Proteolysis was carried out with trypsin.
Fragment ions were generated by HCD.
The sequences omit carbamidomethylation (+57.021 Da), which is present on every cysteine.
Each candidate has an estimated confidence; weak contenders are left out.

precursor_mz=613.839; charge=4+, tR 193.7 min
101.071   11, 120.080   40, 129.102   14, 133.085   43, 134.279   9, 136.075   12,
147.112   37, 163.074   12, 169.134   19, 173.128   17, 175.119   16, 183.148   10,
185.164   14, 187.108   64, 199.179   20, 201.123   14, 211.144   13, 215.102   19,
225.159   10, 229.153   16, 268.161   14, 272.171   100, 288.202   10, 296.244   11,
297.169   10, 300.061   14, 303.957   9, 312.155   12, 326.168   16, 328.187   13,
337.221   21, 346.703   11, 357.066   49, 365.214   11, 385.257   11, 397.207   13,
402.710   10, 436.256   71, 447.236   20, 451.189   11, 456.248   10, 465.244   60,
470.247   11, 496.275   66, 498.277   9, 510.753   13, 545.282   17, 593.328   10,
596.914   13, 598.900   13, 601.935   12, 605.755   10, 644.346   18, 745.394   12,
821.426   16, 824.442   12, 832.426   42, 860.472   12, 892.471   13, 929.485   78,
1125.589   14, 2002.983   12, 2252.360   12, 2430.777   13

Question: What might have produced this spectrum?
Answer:
  PVDLAPVEAPGPLAPVPSTVCPLR (confident)

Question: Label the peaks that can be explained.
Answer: y8 at 929.485, PGPLA internal at 436.256, b5 at 496.275, y8(2+) at 465.244, y7 at 832.426, a2 at 169.134, y5 at 644.346, y4 at 545.282, PVE internal at 326.168, y1 at 175.119, b8 at 821.426, y10 at 1125.589, APV internal at 268.161, VDL internal at 328.187, DLAP internal at 397.207, b9 at 892.471, y6 at 745.394, b3 at 312.155, y3 at 385.257, PGPL internal at 365.214, y2 at 288.202, b6 at 593.328, y8-H2O(2+) at 456.248

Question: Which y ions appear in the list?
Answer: y1, y2, y3, y4, y5, y6, y7, y8 and y10.